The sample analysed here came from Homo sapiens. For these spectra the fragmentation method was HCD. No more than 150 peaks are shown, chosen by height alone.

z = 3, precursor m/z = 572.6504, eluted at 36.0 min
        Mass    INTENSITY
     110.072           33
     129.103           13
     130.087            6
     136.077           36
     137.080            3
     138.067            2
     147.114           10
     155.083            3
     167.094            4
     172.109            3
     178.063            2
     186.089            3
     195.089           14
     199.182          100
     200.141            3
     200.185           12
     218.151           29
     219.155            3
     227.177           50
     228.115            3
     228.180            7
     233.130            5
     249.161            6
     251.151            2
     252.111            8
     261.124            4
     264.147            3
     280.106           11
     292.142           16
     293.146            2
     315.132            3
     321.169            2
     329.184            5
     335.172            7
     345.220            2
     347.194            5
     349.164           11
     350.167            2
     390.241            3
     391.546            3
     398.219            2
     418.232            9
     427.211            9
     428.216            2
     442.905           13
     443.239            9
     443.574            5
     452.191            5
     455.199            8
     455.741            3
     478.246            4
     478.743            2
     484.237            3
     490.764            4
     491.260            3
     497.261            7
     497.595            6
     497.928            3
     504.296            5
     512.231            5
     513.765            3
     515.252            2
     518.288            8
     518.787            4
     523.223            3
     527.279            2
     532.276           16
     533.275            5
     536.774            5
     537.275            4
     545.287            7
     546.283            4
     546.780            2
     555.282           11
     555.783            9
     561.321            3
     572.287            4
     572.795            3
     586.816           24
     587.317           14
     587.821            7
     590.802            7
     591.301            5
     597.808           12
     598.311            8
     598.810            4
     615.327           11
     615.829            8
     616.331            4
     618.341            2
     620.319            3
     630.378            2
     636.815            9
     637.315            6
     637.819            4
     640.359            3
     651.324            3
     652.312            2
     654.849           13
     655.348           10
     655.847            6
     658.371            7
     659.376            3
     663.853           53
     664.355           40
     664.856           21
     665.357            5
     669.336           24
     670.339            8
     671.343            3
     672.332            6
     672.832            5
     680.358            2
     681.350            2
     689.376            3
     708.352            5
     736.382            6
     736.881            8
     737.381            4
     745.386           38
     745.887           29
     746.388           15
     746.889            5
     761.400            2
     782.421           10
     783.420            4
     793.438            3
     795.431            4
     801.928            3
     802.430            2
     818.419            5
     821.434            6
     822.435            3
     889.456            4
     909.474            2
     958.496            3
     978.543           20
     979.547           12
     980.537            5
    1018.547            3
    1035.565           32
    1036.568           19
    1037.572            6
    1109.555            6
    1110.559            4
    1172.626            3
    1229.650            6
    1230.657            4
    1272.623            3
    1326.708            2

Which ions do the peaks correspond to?
147.114 is y1 +K, 218.151 is y2 +A, 347.194 is y3 +E, 418.232 is y4 +A, 532.276 is y5 +N, 669.336 is y6 +H, 335.172 is y6 2+, 782.421 is y7 +I, 978.543 is y9 +PV, 1035.565 is y10 +G, 518.288 is y10 2+, 1172.626 is y11 +H, 586.816 is y11 2+, 1229.650 is y12 +G, 615.327 is y12 2+, 1326.708 is y13 +P, 663.853 is y13 2+, 442.905 is y13 3+, 745.386 is y14 2+ +Y, 497.261 is y14 3+, 801.928 is y15 2+ +I, 227.177 is b2 +II, 390.241 is b3 +Y, 129.103 is y1-H2O, 130.087 is y1-NH3, 200.141 is y2-H2O, 329.184 is y3-H2O, 515.252 is y5-NH3, 651.324 is y6-H2O, 652.312 is y6-NH3, 1018.547 is y10-NH3, 654.849 is y13-H2O 2+, 736.382 is y14-H2O 2+, 199.182 is a2, 155.083 is int. PG, 167.094 is int. GH-CO, 186.089 is int. NA, 195.089 is int. GH, 233.130 is int. YP-CO, 251.151 is int. IH, 252.111 is int. HN, 261.124 is int. YP, 292.142 is int. PGH, 315.132 is int. NAE, 349.164 is int. PGHG, 452.191 is int. HNAE, 545.287 is int. PGHGPV, 561.321 is int. PVIHN, 110.072 is Imm-H, 136.077 is Imm-Y, 137.080 is Imm-Y isotope, 200.185 is a2 isotope, 219.155 is y2 isotope, 228.180 is b2 isotope, 293.146 is int. PGH isotope, 350.167 is int. PGHG isotope, 443.239 is y13 3+ isotope, 443.574 is y13 3+ 2nd isotope, 497.595 is y14 3+ isotope, 497.928 is y14 3+ 2nd isotope, 518.787 is y10 2+ isotope, 533.275 is y5 isotope, 587.317 is y11 2+ isotope, 587.821 is y11 2+ 2nd isotope, 615.829 is y12 2+ isotope, 616.331 is y12 2+ 2nd isotope, 655.348 is y13-H2O 2+ isotope, 655.847 is y13-H2O 2+ 2nd isotope, 664.355 is y13 2+ isotope, 664.856 is y13 2+ 2nd isotope, 665.357 is y13 2+ 3rd isotope, 670.339 is y6 isotope, 671.343 is y6 2nd isotope, 736.881 is y14-H2O 2+ isotope, 737.381 is y14-H2O 2+ 2nd isotope, 745.887 is y14 2+ isotope, 746.388 is y14 2+ 2nd isotope, 746.889 is y14 2+ 3rd isotope, 783.420 is y7 isotope, 802.430 is y15 2+ isotope, 979.547 is y9 isotope, 1036.568 is y10 isotope, 1037.572 is y10 2nd isotope, 1230.657 is y12 isotope

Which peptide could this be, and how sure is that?
IIYPGHGPVIHNAEAK (very high, 99%)